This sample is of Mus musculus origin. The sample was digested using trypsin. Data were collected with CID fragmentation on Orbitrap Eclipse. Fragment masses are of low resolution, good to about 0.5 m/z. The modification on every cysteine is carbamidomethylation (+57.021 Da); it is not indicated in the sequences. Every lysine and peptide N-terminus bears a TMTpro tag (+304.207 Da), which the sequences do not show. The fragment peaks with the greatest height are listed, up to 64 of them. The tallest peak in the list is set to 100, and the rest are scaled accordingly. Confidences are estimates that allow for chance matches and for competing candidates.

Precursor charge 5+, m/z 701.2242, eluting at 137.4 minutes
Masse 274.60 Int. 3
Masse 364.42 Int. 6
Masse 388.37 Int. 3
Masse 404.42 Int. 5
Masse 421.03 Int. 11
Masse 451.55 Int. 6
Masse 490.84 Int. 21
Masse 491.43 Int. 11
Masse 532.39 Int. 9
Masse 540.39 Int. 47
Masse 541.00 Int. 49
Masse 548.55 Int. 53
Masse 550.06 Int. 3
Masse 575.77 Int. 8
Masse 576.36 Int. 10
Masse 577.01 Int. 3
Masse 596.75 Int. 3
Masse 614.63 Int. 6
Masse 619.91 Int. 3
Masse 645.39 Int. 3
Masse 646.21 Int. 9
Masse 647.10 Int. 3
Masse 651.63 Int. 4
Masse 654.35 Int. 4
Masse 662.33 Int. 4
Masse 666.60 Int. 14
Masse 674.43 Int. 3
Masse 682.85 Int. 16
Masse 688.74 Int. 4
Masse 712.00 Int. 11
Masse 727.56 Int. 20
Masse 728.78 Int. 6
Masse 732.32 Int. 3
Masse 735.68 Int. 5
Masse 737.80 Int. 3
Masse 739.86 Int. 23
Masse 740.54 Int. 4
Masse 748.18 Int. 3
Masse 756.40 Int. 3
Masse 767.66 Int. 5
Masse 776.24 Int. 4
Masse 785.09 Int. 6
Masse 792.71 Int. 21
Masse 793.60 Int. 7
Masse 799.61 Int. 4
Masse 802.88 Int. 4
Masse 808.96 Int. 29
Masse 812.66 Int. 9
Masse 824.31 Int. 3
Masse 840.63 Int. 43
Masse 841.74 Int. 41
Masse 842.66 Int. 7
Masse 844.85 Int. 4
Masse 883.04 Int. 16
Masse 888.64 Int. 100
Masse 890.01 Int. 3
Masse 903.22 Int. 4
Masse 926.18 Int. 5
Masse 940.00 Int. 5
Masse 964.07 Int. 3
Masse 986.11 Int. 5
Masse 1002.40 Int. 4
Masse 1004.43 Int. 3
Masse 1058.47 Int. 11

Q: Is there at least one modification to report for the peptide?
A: No modifications to list.

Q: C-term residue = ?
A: K = lysine.

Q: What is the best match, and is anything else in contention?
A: VPLLLPNVSALESQIEMGNIVKPK
Chance of being right: 99%
Next best: none in contention

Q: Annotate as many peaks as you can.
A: 404.42 b1 | 421.03 b5(2+) | 451.55 y1 | 490.84 y3(2+) | 540.39 y4(2+) | 548.55 y2 | 614.63 b3 | 682.85 y7(2+) | 727.56 b4 | 812.66 y9(2+) or a5 | 840.63 b5 | 888.64 y19(3+)

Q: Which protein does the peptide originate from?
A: Reticulon-4 (Rtn4, Q99P72), residues 918 to 941.